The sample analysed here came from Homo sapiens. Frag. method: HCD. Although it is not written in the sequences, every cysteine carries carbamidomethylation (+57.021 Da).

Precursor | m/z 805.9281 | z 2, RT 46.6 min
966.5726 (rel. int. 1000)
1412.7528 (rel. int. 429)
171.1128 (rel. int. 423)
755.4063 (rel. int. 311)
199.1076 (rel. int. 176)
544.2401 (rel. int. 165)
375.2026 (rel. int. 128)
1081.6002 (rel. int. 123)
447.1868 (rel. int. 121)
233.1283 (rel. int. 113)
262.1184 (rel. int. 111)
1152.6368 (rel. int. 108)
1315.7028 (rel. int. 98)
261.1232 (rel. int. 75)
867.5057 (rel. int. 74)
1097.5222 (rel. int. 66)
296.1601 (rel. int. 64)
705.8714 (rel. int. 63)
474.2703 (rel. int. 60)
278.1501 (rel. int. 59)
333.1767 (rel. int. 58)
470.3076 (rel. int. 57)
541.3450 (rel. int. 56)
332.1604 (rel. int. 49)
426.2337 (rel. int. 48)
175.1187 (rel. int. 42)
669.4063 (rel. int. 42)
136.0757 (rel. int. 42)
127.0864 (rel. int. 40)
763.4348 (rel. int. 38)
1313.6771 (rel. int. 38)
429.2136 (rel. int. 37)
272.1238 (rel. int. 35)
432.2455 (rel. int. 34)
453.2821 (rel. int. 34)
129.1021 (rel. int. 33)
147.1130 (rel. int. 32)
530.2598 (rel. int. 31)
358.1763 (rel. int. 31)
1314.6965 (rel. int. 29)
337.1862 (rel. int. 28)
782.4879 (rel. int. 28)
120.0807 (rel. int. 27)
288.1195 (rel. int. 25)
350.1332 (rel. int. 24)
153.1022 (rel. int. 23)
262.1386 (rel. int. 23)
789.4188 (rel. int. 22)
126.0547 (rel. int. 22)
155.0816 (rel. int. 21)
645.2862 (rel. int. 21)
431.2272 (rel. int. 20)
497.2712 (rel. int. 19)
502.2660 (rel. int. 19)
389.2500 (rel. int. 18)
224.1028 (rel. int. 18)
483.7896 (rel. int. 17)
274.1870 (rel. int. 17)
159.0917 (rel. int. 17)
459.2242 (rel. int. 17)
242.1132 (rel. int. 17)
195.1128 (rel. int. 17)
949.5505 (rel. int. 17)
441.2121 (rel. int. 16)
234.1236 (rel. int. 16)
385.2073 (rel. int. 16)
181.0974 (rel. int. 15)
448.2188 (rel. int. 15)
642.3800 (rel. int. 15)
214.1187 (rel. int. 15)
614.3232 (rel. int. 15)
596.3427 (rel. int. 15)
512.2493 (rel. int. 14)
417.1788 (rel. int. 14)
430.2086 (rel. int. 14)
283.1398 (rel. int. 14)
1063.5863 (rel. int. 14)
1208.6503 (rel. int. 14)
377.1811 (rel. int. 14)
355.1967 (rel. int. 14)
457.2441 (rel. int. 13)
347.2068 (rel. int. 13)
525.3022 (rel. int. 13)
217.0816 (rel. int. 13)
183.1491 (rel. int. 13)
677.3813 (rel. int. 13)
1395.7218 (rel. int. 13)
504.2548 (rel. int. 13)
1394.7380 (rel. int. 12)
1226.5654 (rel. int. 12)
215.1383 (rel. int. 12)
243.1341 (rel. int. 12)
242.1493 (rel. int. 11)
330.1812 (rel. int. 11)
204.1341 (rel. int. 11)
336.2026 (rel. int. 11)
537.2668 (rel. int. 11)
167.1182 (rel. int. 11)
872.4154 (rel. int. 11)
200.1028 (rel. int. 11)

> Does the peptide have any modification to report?
No, none to report.

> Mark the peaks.
274.1870 y2 +RV, 470.3076 y4 +PV, 541.3450 y5 +A, 669.4063 y6 +Q, 782.4879 y7 +L, 966.5726 y9 +PS, 483.7896 y9(2+), 1081.6002 y10 +D, 1152.6368 y11 +A, 1315.7028 y12 +Y, 1412.7528 y13 +P, 755.4063 y14(2+) +P, 199.1076 b2 +TP, 296.1601 b3 +P, 459.2242 b4 +Y, 530.2598 b5 +A, 645.2862 b6 +D, 453.2821 y4-NH3, 949.5505 y9-NH3, 1063.5863 y10-H2O, 1394.7380 y13-H2O, 1395.7218 y13-NH3, 181.0974 b2-H2O, 278.1501 b3-H2O, 441.2121 b4-H2O, 512.2493 b5-H2O, 171.1128 a2, 431.2272 a4, 502.2660 a5, 167.1182 int(PP-CO), 195.1128 int(PP), 200.1028 int(QA), 233.1283 int(PY-CO), 242.1493 int(LQ), 261.1232 int(PY), 332.1604 int(PYA), 350.1332 int(YAD), 358.1763 int(PPY), 426.2337 int(PSLQ), 429.2136 int(PPYA), 447.1868 int(PYAD), 497.2712 int(PSLQA), 544.2401 int(PPYAD), 136.0757 imm Y

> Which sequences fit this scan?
{"TPPYADPSLQAPVRV": "99%"}

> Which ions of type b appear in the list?
b2, b3, b4, b5 and b6.

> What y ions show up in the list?
y2, y4, y5, y6, y7, y9, y10, y11, y12, y13 and y14.

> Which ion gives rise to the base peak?
m/z 966.5726 is y9: the last 9 residues (PSLQAPVRV), charge 1+.

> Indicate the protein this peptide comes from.
Transcription factor p65 (RELA, Q04206), residues 254 to 268.